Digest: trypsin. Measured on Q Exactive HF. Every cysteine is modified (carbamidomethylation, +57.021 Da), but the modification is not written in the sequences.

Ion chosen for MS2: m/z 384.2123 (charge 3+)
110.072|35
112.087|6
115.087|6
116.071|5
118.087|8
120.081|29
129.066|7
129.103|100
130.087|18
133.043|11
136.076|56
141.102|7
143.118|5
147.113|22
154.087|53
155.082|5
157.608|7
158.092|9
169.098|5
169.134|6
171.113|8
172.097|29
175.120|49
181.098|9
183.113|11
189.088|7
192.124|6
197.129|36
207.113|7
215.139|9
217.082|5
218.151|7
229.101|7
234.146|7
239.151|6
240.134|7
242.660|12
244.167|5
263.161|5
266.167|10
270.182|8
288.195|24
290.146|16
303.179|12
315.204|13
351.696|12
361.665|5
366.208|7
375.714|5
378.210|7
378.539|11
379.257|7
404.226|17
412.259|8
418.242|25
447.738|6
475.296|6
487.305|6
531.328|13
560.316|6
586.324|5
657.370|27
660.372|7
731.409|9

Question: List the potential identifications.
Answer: QKYAELKDR
Conf.: secure, 99%

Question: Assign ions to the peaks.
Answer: {"y1": 175.120, "y2": 290.146, "y3": 418.242, "y4": 531.328, "y4^2": 266.167, "y5": 660.372, "y6": 731.409, "y6^2": 366.208, "y7^2": 447.738, "y1-17": 158.092, "b2-18": 239.151, "b2-17": 240.134, "b2-18^2": 120.081, "precursor-18^3": 378.210, "precursor-17^3": 378.539, "immonium R-17": 112.087, "immonium Y": 136.076}